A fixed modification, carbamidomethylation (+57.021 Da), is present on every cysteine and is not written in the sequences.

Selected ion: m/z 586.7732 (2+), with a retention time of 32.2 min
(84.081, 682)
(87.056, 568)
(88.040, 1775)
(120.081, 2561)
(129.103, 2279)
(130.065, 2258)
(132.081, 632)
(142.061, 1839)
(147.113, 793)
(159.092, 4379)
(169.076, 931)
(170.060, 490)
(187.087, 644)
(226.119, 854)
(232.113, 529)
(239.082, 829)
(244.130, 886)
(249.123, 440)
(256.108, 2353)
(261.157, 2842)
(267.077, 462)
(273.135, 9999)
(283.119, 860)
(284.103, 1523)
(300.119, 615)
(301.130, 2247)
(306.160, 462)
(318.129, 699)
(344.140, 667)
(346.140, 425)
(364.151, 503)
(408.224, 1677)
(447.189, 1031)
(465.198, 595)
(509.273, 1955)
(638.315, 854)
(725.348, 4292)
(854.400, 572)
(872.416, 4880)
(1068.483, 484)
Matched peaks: 84.081 (immonium K-NH3), 87.056 (a1), 120.081 (immonium F), 129.103 (y1-H2O), 147.113 (y1), 159.092 (immonium W), 244.130 (y2-NH3), 249.123 (internal TF), 261.157 (y2), 273.135 (a2), 283.119 (b2-H2O), 284.103 (b2-NH3), 300.119 (internal SET-H2O), 301.130 (b2), 318.129 (internal SET), 346.140 (internal FSE-H2O), 364.151 (internal FSE), 408.224 (y3), 465.198 (internal FSET), 509.273 (y4), 638.315 (y5), 725.348 (y6), 854.400 (y7-H2O), 872.416 (y7)
Peptide call: NWFSETFNK, very high, 99%
Modifications: none
Formula: C55H73N13O16
Calculated mass: 1171.5298 Da
Backbone bonds with an ion: 7 of 8
Order not fixed by the main ion series: N1-W2

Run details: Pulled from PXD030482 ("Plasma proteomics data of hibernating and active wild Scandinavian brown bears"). Sampled organism(s): Ursus arctos arctos. Sample conditions: material: blood plasma (EDTA); extract: 50K MWCO filter permeate. Protein digestion was performed with trypsin. The spectra come from Q Exactive HF, and fragmentation was by HCD.